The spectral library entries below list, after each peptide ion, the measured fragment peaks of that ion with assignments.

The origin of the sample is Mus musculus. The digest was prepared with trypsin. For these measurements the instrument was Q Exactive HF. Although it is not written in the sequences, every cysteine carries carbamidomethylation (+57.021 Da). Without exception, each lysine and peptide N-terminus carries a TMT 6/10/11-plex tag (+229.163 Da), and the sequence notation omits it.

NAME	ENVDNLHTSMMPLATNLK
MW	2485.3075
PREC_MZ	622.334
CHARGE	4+
|MZ|RelativeIntensity|assignment|
|:-:|:-:|:-:|
|158.093|91||
|175.119|336||
|183.149|181||
|230.170|734|whole tag|
|248.181|166||
|315.260|128||
|343.254|201||
|376.276|1000|y(1)+|
|456.338|97||
|489.360|453|y(2)+|
|512.275|101||
|526.272|339|b(7)++|
|554.783|99||
|567.791|210|b(8)-H2O++|
|572.324|121|b(3)+|
|573.337|116||
|576.796|305|b(8)++|
|586.376|178|y(3)-NH3+|
|589.293|102||
|597.308|126||
|602.302|326||
|603.403|181|y(3)+|
|611.307|828|b(9)-H2O++|
|620.312|387|b(9)++|
|643.362|92||
|662.831|111||
|672.413|307||
|676.828|277|b(10)-H2O++|
|685.832|179|b(10)++|
|687.351|278|b(4)+|
|704.451|120|y(4)+|
|771.482|209||
|789.411|138||
|801.395|384|b(5)+|
|886.484|124|a(6)+|
|902.495|206||
|914.478|582|b(6)+|
|1086.616|108||
|1087.617|196||
|1090.623|202||
Conf.: confident, 99%

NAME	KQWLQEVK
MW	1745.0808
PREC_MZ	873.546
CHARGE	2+
|MZ|RelativeIntensity|assignment|
|:-:|:-:|:-:|
|158.136|36||
|173.149|40||
|175.119|59||
|175.156|48||
|176.159|87||
|188.159|115||
|229.167|49||
|230.170|1000|whole tag|
|248.180|81||
|359.212|35||
|376.275|420|y(1)+|
|475.344|214|y(2)+|
|559.432|122|a(1)+|
|571.858|83|b(5)++|
|587.427|296|b(1)+|
|604.386|103|y(3)+|
|604.454|48||
|636.379|77|b(6)++|
|687.491|92|a(2)+|
|715.486|240|b(2)+|
|732.444|94|y(4)+|
|794.984|36||
|845.528|101|y(5)+|
|901.565|141|b(3)+|
|985.580|35||
|986.654|64|a(4)+|
|1014.648|123|b(4)+|
|1031.601|88|y(6)+|
|1114.623|49||
|1142.708|132|b(5)+|
|1159.666|67|y(7)+|
|1243.754|57|a(6)+|
|1271.749|187|b(6)+|
|1342.826|40|a(7)+|
|1370.819|57|b(7)+|
|1516.923|49||
|1570.937|39||
|1587.961|75||
|1588.959|282||
|1590.971|151||
Conf.: confident, 99%

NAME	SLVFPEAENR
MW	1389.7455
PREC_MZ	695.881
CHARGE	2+
|MZ|RelativeIntensity|assignment|
|:-:|:-:|:-:|
|120.081|183|immonium F|
|136.076|59||
|158.093|105|y(1)-NH3+|
|173.150|70||
|175.119|291|y(1)+|
|188.160|125||
|199.108|89|internal-PE-CO|
|227.103|274|internal-PE|
|230.170|1000|whole tag|
|248.181|327||
|255.109|63||
|272.135|212|y(2)-NH3+|
|289.162|392|y(2)+|
|289.207|172|a(1)+|
|298.140|177|internal-PEA|
|304.042|88||
|317.202|416|b(1)+|
|376.276|142||
|402.291|199|a(2)+|
|427.183|100|internal-PEAE|
|430.286|519|b(2)+|
|463.307|107||
|489.242|229|y(4)+|
|501.360|117|a(3)+|
|529.355|687|b(3)+|
|530.352|92||
|589.323|71||
|648.428|69|a(4)+|
|676.424|437|b(4)+|
|688.334|76||
|698.311|74|y(6)-NH3+|
|715.337|205|y(6)+|
|862.404|100|y(7)+|
|902.519|70|b(6)+|
|961.474|77|y(8)+|
|1074.557|73|y(9)+|
|1232.627|77||
|1233.632|118||
|1234.627|197||
|1236.635|87||
Conf.: confident, 99%

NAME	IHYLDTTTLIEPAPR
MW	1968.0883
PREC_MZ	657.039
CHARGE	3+
|MZ|RelativeIntensity|assignment|
|:-:|:-:|:-:|
|120.081|52||
|136.076|855|immonium Y|
|175.119|71|y(1)+|
|187.144|151||
|188.159|62||
|211.356|54||
|211.379|54||
|211.381|50||
|211.388|1000||
|212.139|54||
|226.662|173||
|228.134|49||
|230.170|766|whole tag|
|240.660|81|b(2)++|
|248.180|212||
|255.145|333|y(2)-NH3+|
|272.172|116|y(2)+|
|301.129|52|internal-HY|
|304.026|46||
|315.259|55|a(1)+|
|322.191|262|b(3)++|
|343.254|324|b(1)+|
|376.275|217||
|423.235|86|y(4)-NH3+|
|436.248|306|b(5)++|
|440.261|784|y(4)+|
|452.318|146|a(2)+|
|480.313|822|b(2)+|
|519.283|48||
|569.306|51|y(5)+|
|615.382|73|a(3)+|
|643.377|296|b(3)+|
|682.387|187|y(6)+|
|795.467|67|y(7)+|
|1146.260|55||
|1737.325|54||
Conf.: confident, 99%

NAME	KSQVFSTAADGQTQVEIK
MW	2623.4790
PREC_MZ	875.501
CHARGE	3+
|MZ|RelativeIntensity|assignment|
|:-:|:-:|:-:|
|186.087|78|internal-GQ|
|188.160|86||
|230.113|162|internal-QT|
|230.170|858|whole tag|
|376.275|1000|y(1)+|
|387.765|351||
|401.763|534|b(3)++|
|437.299|444||
|451.297|493|b(4)++|
|489.360|529|y(2)+|
|510.834|229||
|524.831|556|b(5)++|
|554.350|156||
|559.342|171|b(6)-H2O++|
|568.347|472|b(6)++|
|587.428|195|b(1)+|
|596.855|95||
|600.391|121|y(3)-H2O+|
|604.874|212||
|609.866|344|b(7)-H2O++|
|618.402|644|y(3)+|
|618.871|342|b(7)++|
|645.385|169|b(8)-H2O++|
|654.390|221|b(8)++|
|689.908|130|b(9)++|
|717.470|437|y(4)+|
|747.421|317|b(10)++|
|774.522|77|a(3)+|
|775.933|126|b(11)++|
|784.446|102||
|802.518|270|b(3)+|
|828.501|122|y(5)-NH3+|
|839.962|91|b(12)++|
|845.529|129|y(5)+|
|873.591|103|a(4)+|
|901.586|215|b(4)+|
|946.576|170|y(6)+|
|1048.654|145|b(5)+|
|1131.655|80|y(8)+|
|1135.687|93|b(6)+|
Conf.: confident, 99%